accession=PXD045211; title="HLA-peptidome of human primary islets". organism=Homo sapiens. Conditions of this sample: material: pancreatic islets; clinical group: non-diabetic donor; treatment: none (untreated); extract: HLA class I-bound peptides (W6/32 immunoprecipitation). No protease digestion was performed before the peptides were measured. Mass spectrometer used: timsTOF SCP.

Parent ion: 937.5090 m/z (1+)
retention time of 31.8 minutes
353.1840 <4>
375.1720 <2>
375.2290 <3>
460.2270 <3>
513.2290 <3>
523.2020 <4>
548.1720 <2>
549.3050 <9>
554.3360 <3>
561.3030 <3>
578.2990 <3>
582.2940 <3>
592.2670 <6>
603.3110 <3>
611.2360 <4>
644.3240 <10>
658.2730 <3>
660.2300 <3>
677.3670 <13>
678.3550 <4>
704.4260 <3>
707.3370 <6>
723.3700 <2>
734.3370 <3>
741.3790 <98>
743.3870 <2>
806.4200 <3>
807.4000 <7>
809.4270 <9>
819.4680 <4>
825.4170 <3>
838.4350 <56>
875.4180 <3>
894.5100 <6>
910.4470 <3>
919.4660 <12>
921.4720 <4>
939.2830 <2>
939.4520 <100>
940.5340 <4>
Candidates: {"VPPPSAQEI": "99%"}
Modified residues: none
Error: +10.7 ppm
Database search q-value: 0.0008
Protein: Homocysteine-responsive endoplasmic reticulum-resident ubiquitin-like domain member 1 protein (HERPUD1, Q15011)
Protein positions: 196-204
Observed mass: 936.502 Da
Residues the ladder does not order: P4-A6
Ion assignments:
| m/z | ion |
|---|---|
| 353.18 | int. PPSA |
| 513.23 | int. PSAQE |
| 549.31 | b6 |
| 578.30 | int. PPPSAQ |
| 644.32 | y6 |
| 677.37 | b7 |
| 723.37 | y7-H2O |
| 741.38 | y7 |
| 806.42 | b8 |
| 838.44 | y8 |
| 919.47 | parent-H2O |